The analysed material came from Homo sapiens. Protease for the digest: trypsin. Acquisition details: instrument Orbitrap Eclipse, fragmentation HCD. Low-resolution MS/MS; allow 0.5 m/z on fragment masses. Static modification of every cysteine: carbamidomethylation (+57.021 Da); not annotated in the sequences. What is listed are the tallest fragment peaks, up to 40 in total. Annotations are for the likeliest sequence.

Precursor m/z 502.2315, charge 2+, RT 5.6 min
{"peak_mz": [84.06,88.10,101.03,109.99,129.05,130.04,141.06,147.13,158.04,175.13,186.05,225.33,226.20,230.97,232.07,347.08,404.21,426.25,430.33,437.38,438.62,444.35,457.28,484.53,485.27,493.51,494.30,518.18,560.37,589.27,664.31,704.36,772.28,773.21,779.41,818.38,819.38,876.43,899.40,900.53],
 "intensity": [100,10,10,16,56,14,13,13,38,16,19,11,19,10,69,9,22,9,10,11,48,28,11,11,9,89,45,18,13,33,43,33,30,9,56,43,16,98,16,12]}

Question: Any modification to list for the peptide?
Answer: No reportable modification.

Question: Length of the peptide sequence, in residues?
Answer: 10 amino acid residues.

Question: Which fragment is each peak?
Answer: {"175.13": "y1", "404.21": "y4", "518.18": "y5", "589.27": "y6", "704.36": "y7", "818.38": "y8", "186.05": "b2", "158.04": "a2", "493.51": "p-H2O²⁺", "819.38": "y8+i"}

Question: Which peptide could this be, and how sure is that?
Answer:
1. NANDANSAAR, 99%

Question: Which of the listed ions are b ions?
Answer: b2.

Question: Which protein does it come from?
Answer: Dual E2 ubiquitin-conjugating enzyme/E3 ubiquitin-protein ligase BIRC6 (BIRC6, Q9NR09), residues 4565 to 4574.

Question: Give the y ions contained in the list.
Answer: y1, y4, y5, y6, y7 and y8.